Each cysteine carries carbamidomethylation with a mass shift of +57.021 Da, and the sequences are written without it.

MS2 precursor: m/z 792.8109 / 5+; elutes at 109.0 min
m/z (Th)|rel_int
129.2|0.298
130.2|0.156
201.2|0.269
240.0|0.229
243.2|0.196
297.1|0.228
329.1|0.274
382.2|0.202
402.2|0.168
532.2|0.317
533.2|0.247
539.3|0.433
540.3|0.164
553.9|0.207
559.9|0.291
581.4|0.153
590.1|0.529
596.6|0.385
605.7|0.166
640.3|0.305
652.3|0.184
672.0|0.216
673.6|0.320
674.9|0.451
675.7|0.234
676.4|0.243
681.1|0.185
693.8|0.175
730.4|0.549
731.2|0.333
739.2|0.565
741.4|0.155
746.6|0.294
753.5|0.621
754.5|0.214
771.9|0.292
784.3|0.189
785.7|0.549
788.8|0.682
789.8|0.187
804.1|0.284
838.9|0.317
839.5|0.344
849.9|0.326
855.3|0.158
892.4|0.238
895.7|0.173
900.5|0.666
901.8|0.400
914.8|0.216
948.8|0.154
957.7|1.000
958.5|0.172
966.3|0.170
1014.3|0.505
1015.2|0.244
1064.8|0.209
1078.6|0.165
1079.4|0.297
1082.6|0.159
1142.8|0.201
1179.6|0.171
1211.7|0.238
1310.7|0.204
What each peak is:
ion	m/z
y(4)	402.2
y(6)	652.3
y(7)	753.5
y(8)	900.5
y(10)²⁺	590.1
y(12)²⁺	674.9
y(13)²⁺	739.2
y(15)²⁺	838.9
b(4)	329.1
b(9)	895.7
b(11)²⁺	605.7
b(17)²⁺	957.7
b(18)²⁺	1014.3
b(19)²⁺	1078.6
b(20)²⁺	1142.8
y(5) or b(6)	539.3
y(7) isotope	754.5
Rank 1: VGGDPLKLDWEVFKDTLIEQAEQGIDYFTIHAGVR
Estimated confidence: high, 99%
Close rivals: none found
Modified residues: none
Share of listed intensity explained: 35%
Species: Methylorubrum extorquens
Measured neutral mass: 3959.018 Da

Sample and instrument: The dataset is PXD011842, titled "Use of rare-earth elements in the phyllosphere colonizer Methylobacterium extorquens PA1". Sample: Methylorubrum extorquens PA1. Experimental condition: strain: PA1; material: bacterial cells. For digestion, trypsin was used. Acquisition details: instrument Orbitrap Fusion, fragmentation HCD. MS2 resolution: low (0.5 m/z tolerance).